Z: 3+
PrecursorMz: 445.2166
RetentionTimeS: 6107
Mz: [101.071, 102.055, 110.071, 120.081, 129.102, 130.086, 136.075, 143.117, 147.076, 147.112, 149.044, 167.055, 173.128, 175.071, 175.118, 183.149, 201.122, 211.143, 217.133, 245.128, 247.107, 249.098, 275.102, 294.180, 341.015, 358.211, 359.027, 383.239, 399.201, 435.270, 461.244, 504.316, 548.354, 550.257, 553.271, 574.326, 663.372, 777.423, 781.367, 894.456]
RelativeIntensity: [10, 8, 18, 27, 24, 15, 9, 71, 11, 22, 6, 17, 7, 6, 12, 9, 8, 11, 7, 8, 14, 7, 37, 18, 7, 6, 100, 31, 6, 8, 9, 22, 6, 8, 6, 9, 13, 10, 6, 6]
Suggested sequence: SSQHLC(+45.99)QPLFK
Confidence in the match: very high, 99%
Lower-ranked matches: none
PTMs: methylthio (MMTS) blocking on C6
Calculated mass: 1332.6319 Da
Explained intensity: 31%
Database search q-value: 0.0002
Protein: Phosphate system positive regulatory protein PHO81 (PHO81, P17442)
Observed mass: 1332.628 Da
Peak labels: imm. F 120.081 | y1-H2O 129.102 | y4 504.316 | y1 147.112 | imm. H 110.071 | y2 294.180 | y1-NH3 130.086 | a2 147.076 | imm. Q 101.071 | int(PLF) 358.211 | b5 553.271 | y7 894.456 | b2 175.071 | y6 781.367

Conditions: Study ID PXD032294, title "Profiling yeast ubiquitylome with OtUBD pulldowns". Material from Saccharomyces cerevisiae was analysed. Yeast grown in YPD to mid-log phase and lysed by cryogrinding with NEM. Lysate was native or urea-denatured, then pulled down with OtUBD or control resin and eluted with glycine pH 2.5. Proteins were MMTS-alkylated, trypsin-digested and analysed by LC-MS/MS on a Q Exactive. Recorded for this sample: material: whole cell lysate, affinity pulldown eluate; medium: YPD; time: mid-exponential phase. Protease: trypsin. Spectra from Q Exactive.